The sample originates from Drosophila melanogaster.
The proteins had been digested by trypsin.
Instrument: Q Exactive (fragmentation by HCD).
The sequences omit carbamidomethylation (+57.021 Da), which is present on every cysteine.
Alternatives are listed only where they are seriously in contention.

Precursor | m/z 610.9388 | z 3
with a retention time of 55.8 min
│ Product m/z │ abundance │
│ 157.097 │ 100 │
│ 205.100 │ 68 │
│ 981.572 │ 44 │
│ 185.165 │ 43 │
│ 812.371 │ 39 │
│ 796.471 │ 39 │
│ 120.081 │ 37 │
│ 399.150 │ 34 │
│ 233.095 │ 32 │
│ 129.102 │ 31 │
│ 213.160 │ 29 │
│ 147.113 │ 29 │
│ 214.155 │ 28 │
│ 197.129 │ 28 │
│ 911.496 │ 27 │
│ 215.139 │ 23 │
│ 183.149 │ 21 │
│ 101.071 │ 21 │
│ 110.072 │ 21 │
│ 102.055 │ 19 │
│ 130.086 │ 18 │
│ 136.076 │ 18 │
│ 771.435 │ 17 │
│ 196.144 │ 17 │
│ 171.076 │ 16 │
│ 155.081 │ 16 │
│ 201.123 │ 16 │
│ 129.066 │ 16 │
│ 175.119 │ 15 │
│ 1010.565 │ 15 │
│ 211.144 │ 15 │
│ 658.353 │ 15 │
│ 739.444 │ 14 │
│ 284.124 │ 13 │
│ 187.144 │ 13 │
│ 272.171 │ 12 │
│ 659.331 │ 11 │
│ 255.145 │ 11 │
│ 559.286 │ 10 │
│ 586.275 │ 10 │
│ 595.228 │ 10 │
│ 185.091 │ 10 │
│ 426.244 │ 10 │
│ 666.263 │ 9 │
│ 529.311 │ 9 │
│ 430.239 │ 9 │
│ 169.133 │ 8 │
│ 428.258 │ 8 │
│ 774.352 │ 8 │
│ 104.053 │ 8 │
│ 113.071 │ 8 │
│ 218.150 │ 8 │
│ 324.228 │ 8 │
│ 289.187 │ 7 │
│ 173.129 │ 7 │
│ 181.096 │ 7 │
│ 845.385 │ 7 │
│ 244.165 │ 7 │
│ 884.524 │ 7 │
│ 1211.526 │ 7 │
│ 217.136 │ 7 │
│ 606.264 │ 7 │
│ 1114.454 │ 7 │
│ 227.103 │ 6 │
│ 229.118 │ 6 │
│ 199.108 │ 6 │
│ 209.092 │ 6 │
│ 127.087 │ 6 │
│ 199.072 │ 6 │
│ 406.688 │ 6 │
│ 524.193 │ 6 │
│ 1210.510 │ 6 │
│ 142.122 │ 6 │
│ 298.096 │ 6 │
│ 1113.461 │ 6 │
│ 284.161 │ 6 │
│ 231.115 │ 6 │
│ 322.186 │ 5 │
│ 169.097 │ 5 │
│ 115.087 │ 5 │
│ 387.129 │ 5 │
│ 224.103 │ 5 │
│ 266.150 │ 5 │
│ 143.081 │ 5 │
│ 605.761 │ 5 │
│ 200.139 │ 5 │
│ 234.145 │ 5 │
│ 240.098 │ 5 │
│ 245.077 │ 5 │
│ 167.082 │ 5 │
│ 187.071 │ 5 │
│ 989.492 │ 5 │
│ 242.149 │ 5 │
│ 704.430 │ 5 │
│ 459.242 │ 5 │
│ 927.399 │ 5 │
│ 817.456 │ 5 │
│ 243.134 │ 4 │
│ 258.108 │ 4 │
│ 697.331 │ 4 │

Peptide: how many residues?
Its length is 17 residues.

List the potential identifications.
TMLTSSPGEDPECHAAK (0.99)

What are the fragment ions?
imm E: 102.055
imm M: 104.053
imm H: 110.072
y1-H2O: 129.102
y1-NH3: 130.086
y1: 147.113
y2-H2O: 200.139
y2-NH3: 201.123
a2: 205.100
y2: 218.150
b2: 233.095
internal PGE: 284.124
y3: 289.187
internal PEC: 387.129
internal PGED: 399.150
y7 2+: 406.688
y4: 426.244
internal PECH: 524.193
y5: 586.275
internal PECHA: 595.228
y11 2+: 605.761
y11 2+ isotope: 606.264
internal PECHAA: 666.263
y7: 812.371
y8: 927.399
y10: 1113.461
y11: 1210.510
Probably mixed in: VLVDGPLTGVPR [z=2] - y1 175.119, b2 213.160, y2 272.171, y4 428.258, y5 529.311, y7 739.444, y8 796.471, y9 911.496, y10 1010.565